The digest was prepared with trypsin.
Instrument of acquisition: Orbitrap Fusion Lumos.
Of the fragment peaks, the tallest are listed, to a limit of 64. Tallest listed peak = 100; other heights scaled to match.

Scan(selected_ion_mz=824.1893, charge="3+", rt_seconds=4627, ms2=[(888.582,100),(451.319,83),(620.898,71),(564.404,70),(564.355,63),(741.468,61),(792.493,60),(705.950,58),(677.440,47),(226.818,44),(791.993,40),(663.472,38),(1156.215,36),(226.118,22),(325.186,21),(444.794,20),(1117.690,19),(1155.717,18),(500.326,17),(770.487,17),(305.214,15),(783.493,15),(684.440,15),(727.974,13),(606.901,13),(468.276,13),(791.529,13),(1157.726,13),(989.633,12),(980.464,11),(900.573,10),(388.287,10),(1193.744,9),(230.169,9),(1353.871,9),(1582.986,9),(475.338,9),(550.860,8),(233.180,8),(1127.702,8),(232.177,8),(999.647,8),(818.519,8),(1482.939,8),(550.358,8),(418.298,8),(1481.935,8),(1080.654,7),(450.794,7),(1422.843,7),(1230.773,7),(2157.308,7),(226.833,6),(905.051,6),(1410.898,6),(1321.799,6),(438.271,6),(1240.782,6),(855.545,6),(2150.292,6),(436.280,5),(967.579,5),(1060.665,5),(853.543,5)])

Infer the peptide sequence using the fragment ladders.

The precursor's neutral mass is 2469.546 Da, given m/z 824.1893 and charge 3+.

Start at 19.018 (water plus a proton) and follow the y series from the C-terminus:
y1 451.319: +432.301 = K(+304.21)
y2 564.404: +113.085 = L/I
y3 663.472: +99.068 = V
y4 791.529: +128.057 = Q
y5 888.582: +97.053 = P
y6 989.633: +101.051 = T
y7 1060.665: +71.032 = A
y8 1117.690: +57.025 = G
y9 1230.773: +113.083 = L/I
Difference between MH+ and the last y ion: 1239.78 = a gap that this step does not resolve

For the b series, read from the N-terminus and start from a proton (1.007):
b1 468.276: +467.269 = Y with the terminal +304.21
b2 900.573: +432.297 = K(+304.21)
b3 999.647: +99.074 = V
b4 1127.702: +128.055 = Q
b5 1240.782: +113.080 = L/I
b6 1353.871: +113.089 = L/I
b7 1410.898: +57.027 = G
b8 1481.935: +71.037 = A
b9 1582.986: +101.051 = T

Matched peptide: (tmtpro)-YK(tmtpro)VQLLGATPQVIK(tmtpro). Calculated mass: 2469.550 Da. These steps cannot tell L from I.

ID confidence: secure
Assigned peaks: 888.58: y5, 451.32: y1, 620.90: b5(2+), 564.40: y2, 564.36: b4(2+), 741.47: b8(2+), 792.49: b9(2+) iso1, 705.95: b7(2+), 677.44: b6(2+), 791.99: b9(2+), 663.47: y3, 226.12: PQ internal, 325.19: PQV internal, 444.79: y5(2+), 1117.69: y8, 500.33: b3(2+), 305.21: intact tag, 468.28: b1, 791.53: y4, 989.63: y6, 900.57: b2, 1353.87: b6, 1582.99: b9, 1127.70: b4, 999.65: b3, 818.52: precursor-NH3(3+), 1482.94: b8 iso1, 1481.94: b8, 450.79: b2(2+), 1230.77: y9, 1410.90: b7, 438.27: PQVI internal, 1240.78: b5, 436.28: y5-NH3(2+), 1060.67: y7